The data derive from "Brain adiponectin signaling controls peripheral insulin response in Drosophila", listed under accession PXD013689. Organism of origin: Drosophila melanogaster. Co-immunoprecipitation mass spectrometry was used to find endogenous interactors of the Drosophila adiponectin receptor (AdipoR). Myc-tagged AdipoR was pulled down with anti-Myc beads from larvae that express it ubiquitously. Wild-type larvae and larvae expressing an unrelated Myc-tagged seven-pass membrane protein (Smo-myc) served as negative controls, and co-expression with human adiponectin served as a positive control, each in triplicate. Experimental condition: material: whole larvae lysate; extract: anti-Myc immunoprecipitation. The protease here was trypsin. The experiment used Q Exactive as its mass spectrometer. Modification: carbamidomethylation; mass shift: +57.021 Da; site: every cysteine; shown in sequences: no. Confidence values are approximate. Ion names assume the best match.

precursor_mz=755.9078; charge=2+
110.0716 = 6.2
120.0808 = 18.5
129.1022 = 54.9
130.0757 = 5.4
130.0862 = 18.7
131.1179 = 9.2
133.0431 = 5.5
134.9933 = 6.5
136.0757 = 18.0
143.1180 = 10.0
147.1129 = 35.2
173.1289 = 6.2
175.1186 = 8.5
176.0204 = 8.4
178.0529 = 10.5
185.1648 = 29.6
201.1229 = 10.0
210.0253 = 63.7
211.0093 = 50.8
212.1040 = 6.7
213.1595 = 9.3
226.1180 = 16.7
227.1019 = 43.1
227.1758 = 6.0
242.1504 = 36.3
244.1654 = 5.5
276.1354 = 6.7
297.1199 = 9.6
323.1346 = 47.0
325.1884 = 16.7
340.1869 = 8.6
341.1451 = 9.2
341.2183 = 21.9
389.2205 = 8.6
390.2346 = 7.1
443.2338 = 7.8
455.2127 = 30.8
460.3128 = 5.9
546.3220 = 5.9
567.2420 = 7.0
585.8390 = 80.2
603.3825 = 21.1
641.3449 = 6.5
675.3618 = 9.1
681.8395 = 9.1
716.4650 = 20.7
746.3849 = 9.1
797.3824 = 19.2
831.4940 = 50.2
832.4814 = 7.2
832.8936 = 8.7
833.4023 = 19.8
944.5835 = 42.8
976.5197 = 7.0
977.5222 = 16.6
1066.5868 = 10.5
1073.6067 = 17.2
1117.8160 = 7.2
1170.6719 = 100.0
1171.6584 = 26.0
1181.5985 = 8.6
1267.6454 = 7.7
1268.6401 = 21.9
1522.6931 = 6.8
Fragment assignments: 147.1129 (y1 +K) | 603.3825 (y5) | 716.4650 (y6 +I) | 831.4940 (y7 +D) | 944.5835 (y8 +I) | 1170.6719 (y10 +PE) | 585.8390 (y10++) | 341.1451 (b3 +(-17.03)-QTQ) | 567.2420 (b5 +PE) | 129.1022 (y1-H2O) | 130.0862 (y1-NH3) | 323.1346 (b3-H2O) | 340.1869 (int. PEI) | 455.2127 (int. PEID)
ID: (-17.03)-QTQPEIDISQLKK
Confidence in the match: 99%
Elemental formula: C66H111N17O23 | Theoretical neutral mass: 1509.8039 Da | Precursor error: -1.9 ppm | Explained intensity: 43% | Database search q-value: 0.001 | From protein: Laminin subunit gamma-1 (LanB2, P15215) | Neutral mass: 1509.801 Da | Order not shown by the fragments: Q1-Q3, P4-E5, S9-K12